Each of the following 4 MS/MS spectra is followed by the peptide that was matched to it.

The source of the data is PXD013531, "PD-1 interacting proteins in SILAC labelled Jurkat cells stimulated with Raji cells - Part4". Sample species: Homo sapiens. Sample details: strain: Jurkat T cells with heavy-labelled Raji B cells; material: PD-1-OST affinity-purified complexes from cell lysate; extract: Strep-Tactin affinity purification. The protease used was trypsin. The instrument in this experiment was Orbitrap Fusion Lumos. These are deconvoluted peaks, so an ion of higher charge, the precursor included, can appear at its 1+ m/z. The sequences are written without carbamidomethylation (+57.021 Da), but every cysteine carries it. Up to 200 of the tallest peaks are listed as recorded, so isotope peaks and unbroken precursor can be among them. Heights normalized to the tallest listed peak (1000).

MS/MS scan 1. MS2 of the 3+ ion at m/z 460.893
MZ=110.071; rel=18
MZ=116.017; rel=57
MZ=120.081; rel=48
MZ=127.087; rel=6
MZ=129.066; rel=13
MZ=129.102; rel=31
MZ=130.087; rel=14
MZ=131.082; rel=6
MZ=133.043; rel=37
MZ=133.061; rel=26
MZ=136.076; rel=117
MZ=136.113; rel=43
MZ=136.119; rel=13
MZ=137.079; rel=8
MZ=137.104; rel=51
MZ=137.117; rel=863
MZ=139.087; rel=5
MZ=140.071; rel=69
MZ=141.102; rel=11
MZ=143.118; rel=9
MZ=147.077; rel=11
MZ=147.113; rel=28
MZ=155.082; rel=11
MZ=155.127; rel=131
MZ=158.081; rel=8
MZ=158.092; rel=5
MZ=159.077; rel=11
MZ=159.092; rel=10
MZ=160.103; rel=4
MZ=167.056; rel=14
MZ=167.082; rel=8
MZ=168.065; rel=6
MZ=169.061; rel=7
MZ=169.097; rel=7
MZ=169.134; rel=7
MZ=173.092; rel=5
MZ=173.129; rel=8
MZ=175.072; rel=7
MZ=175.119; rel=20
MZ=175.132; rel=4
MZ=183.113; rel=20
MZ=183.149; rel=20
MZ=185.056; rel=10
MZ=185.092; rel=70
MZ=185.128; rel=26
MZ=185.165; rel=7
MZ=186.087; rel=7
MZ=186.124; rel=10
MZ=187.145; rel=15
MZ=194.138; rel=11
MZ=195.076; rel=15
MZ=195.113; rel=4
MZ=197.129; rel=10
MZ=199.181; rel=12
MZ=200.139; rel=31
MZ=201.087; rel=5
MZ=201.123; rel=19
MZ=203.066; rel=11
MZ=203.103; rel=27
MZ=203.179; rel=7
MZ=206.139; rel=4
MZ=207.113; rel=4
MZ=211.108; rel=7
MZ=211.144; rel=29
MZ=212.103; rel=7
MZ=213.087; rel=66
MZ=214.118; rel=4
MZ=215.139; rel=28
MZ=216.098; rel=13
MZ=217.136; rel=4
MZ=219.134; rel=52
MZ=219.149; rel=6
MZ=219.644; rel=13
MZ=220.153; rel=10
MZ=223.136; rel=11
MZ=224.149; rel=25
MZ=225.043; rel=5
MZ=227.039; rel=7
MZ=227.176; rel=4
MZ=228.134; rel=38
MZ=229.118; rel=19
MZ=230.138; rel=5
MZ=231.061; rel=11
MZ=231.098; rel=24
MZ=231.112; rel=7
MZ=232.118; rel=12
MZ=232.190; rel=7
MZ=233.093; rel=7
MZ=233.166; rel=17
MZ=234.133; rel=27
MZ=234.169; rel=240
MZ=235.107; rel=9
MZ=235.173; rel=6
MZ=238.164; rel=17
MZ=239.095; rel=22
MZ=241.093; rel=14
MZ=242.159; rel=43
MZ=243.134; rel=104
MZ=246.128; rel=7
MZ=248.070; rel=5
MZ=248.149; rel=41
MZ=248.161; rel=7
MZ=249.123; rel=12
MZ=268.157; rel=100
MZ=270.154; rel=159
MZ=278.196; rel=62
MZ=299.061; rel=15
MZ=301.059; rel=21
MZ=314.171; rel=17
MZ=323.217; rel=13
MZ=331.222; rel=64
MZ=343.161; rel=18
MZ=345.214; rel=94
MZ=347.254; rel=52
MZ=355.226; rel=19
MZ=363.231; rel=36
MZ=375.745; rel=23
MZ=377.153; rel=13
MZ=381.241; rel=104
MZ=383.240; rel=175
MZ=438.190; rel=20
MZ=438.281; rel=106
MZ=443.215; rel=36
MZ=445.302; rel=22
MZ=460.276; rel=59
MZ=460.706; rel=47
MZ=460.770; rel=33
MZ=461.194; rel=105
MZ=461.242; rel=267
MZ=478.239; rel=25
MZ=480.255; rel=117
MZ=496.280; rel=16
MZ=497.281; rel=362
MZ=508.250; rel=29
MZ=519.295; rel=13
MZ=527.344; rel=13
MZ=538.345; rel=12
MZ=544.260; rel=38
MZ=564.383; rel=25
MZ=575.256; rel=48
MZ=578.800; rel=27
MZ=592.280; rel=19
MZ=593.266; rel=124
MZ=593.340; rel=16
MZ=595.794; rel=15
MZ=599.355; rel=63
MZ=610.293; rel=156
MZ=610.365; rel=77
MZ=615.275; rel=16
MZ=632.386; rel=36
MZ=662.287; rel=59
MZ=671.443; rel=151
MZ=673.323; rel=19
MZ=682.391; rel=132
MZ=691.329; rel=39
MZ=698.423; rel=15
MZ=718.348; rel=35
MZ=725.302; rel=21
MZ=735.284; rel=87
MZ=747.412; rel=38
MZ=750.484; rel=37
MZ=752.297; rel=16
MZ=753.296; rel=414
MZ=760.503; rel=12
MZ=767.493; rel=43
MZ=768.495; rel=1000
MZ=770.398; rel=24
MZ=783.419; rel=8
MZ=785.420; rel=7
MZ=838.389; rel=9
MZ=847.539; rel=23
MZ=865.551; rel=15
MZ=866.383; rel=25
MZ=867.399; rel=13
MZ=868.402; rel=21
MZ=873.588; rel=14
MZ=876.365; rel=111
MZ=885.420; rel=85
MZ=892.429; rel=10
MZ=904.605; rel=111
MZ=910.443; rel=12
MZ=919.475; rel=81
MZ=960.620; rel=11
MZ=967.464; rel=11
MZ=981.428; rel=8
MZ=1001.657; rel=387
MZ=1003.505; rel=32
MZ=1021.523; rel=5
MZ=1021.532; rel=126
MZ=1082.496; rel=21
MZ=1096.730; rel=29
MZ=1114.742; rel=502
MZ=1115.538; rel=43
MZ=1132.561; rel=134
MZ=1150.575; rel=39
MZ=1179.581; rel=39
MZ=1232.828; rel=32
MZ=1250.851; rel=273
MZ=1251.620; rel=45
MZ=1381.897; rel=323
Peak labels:
155.127  y1
270.154  y2
383.240  y3
497.281  y4
610.365  y5
770.398  y6
885.420  y7
443.215  y7(2+)
1021.532  y8
1150.575  y9
1251.620  y10
231.098  b2
137.117  y1-18
480.255  y4-17
593.340  y5-17
868.402  y7-17
1132.561  y9-18
213.087  b2-18
478.239  b4-18
593.266  b5-18
753.296  b6-18
377.153  b6-18(2+)
866.383  b7-18
203.103  a2
343.161  internal NLD
133.043  imm(C(cam))
Candidate: ETEK[Label:13C(6)15N(2)]DCLNLDK[Label:13C(6)15N(2)] - 0.99
Modified residues: a heavy SILAC label on K4 and a heavy SILAC label on K11; Protein's organism: Homo sapiens; Measured neutral mass: 1379.657 Da; Residues whose order the peaks leave open: none

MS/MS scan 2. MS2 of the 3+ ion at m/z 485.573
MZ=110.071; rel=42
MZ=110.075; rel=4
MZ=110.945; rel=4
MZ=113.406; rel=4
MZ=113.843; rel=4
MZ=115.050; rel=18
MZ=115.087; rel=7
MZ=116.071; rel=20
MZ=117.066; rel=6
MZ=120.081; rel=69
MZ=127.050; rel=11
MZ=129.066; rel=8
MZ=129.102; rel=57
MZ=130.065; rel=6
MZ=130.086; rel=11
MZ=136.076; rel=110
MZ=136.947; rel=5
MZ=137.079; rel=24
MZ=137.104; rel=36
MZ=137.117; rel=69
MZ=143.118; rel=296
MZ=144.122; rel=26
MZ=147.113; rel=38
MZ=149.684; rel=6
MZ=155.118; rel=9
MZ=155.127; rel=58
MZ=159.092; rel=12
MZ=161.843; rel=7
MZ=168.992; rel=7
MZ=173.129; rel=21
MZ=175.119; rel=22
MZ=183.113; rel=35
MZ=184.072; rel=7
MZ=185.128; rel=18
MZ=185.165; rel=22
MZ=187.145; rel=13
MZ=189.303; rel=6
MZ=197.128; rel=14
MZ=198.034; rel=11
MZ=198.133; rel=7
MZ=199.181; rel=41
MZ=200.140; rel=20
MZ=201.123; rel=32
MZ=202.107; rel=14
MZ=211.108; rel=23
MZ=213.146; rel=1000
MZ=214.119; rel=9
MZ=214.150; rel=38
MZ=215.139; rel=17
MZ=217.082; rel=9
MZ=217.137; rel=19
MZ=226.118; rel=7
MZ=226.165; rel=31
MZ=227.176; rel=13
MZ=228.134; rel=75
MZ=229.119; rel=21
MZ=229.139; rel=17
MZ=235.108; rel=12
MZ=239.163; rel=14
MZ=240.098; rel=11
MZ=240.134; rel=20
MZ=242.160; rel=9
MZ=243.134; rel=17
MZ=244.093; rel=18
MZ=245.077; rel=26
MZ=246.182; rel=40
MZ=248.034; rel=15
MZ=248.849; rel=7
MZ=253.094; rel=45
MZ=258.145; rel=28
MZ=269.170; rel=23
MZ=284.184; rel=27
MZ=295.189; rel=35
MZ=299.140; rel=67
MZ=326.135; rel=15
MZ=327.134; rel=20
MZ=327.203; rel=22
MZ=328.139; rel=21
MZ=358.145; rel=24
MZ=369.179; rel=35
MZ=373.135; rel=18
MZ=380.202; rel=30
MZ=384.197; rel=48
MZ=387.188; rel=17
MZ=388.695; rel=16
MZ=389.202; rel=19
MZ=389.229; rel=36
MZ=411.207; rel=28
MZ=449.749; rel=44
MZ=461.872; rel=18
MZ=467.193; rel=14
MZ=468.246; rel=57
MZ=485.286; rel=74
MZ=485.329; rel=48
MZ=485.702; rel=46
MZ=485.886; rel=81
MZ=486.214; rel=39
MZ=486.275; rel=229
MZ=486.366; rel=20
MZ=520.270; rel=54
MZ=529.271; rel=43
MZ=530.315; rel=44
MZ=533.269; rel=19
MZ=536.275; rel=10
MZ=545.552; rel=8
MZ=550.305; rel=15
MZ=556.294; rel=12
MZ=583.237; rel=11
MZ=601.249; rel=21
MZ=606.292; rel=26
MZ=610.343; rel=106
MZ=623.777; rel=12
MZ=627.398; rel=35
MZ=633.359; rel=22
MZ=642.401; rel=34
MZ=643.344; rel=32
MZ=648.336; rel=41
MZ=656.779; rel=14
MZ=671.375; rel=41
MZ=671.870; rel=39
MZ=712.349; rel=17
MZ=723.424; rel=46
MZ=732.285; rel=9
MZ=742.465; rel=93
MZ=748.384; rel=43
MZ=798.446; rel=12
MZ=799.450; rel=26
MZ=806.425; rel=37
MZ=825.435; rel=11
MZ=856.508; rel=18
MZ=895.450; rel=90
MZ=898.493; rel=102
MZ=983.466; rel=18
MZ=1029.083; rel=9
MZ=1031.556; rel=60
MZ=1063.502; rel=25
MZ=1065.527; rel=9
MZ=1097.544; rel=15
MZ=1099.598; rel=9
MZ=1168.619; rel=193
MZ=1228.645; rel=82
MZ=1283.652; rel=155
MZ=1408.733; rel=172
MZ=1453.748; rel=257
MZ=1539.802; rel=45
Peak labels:
155.127  y1
269.170  y2
610.343  y5
723.424  y6
229.119  b2
601.249  b5
732.285  b6
137.117  y1-18
380.202  y3-17
211.108  b2-18
326.135  b3-18
583.237  b5-18
201.123  a2
Candidate: EVDEQMLNVQNK[Label:13C(6)15N(2)] - 0.90
Modified residues: a heavy SILAC label on K12; Measured neutral mass: 1453.697 Da; Residues whose order the peaks leave open: E1-V2, D3-Q5, N8-Q10

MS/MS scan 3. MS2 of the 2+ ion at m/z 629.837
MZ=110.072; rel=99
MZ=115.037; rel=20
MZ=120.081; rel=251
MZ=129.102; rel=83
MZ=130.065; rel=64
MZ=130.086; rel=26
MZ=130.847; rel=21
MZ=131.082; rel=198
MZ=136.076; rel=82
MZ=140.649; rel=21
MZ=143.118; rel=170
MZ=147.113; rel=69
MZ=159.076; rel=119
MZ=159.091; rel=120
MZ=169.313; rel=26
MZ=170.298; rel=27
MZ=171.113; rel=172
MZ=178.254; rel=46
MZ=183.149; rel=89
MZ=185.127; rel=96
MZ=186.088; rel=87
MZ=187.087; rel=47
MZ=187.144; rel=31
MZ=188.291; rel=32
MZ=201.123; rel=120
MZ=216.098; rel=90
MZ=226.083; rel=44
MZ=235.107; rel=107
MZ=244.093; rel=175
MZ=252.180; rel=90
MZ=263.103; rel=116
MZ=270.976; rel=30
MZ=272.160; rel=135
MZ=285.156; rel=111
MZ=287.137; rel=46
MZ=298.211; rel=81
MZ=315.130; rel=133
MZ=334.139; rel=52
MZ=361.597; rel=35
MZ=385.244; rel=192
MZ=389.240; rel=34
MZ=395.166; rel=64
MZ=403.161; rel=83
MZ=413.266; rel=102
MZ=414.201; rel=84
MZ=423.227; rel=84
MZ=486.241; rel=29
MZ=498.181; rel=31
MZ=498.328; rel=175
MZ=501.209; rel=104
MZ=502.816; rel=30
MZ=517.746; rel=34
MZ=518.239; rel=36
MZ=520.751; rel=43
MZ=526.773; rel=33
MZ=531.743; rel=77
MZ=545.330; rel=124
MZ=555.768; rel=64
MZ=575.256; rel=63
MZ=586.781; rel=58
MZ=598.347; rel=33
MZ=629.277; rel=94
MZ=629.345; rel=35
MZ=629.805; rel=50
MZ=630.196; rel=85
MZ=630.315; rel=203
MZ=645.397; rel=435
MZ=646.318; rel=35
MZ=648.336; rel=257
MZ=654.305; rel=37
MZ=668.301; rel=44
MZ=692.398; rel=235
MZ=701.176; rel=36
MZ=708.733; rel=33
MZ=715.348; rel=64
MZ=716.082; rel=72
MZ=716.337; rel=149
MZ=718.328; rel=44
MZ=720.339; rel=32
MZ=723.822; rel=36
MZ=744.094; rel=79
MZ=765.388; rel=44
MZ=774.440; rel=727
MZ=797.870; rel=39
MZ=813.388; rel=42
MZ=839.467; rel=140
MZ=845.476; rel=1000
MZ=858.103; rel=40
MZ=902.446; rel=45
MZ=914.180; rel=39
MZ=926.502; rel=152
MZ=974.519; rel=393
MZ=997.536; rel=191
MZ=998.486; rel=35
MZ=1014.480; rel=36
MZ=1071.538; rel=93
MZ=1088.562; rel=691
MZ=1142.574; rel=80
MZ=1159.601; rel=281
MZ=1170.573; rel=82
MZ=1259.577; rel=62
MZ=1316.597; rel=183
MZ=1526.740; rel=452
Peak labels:
185.127  y1
272.160  y2
385.244  y3
498.328  y4
645.397  y5
774.440  y6
845.476  y7
974.519  y8
1088.562  y9
1159.601  y10
171.113  b2
285.156  b3
414.201  b4
1071.538  y9-17
1142.574  y10-17
143.118  a2
186.088  internal AN
201.123  internal LS
216.098  internal NE-28
226.083  internal NE-18
244.093  internal NE
315.130  internal ANE
120.081  imm(F)
Candidate: VANEAEFILSR[Label:13C(6)15N(4)] - 0.99
Modified residues: a heavy SILAC label on R11; Protein's organism: Homo sapiens; Measured neutral mass: 1257.659 Da; Residues whose order the peaks leave open: none

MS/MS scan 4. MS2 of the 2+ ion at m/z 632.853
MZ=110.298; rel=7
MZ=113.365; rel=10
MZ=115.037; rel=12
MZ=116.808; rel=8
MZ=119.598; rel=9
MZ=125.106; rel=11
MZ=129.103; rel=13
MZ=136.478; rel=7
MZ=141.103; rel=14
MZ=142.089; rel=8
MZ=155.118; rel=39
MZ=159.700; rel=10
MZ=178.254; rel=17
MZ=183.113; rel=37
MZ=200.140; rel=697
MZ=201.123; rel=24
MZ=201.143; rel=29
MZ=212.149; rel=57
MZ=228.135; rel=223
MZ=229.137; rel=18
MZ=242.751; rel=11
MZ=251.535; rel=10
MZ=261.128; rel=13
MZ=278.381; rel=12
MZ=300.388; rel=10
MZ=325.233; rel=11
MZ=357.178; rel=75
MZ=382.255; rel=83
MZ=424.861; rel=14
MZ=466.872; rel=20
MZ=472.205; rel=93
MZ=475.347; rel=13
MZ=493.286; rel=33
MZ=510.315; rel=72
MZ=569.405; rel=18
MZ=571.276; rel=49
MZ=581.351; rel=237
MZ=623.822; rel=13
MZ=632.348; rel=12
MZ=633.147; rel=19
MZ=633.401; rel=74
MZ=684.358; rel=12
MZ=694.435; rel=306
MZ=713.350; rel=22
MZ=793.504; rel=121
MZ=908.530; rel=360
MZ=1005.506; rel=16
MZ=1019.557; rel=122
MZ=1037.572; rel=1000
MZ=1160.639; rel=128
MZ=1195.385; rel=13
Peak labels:
212.149  y2
325.233  y3
382.255  y4
510.315  y5
581.351  y6
694.435  y7
793.504  y8
908.530  y9
1037.572  y10
228.135  b2
357.178  b3
472.205  b4
571.276  b5
684.358  b6
493.286  y5-17
1019.557  y10-18
200.140  a2
201.143  a2 13C
229.137  b2 13C
Candidate: NIEDVIAQGIGK[Label:13C(6)15N(2)] - 0.99
Modified residues: a heavy SILAC label on K12; Protein's organism: Homo sapiens; Measured neutral mass: 1263.691 Da; Residues whose order the peaks leave open: N1-I2, G11-K12